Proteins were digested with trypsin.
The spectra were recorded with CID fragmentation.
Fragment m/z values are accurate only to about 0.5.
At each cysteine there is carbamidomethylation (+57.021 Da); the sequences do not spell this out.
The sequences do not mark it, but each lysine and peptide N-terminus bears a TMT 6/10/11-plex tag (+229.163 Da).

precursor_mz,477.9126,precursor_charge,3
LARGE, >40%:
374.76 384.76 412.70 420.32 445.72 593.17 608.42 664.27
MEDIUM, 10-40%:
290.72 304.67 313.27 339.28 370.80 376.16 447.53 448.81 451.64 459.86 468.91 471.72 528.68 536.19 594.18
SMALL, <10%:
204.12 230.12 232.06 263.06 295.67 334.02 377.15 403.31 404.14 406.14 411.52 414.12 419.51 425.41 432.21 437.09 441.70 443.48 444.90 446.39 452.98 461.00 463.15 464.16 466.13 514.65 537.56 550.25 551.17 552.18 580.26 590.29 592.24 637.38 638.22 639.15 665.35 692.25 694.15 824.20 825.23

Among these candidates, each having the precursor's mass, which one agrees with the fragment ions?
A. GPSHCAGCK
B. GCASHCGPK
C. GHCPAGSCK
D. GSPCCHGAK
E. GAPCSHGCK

Answer: A
The matched b and y ions number 13 for A, 5 for B, 5 for C, 4 for D and 7 for E.

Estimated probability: 99%
Labelled peaks:
* 304.67 = b(4) 2+
* 376.16 = y(1)
* 377.15 = y(1) iso1
* 384.76 = b(5) 2+
* 412.70 = y(5) 2+
* 420.32 = b(6) 2+
* 448.81 = b(7) 2+
* 471.72 = p-H2O 3+
* 528.68 = b(8) 2+
* 536.19 = y(2)
* 593.17 = y(3)
* 594.18 = y(3) iso1
* 608.42 = b(4)
* 664.27 = y(4)
* 665.35 = y(4) iso1
* 824.20 = y(5)
* 825.23 = y(5) iso1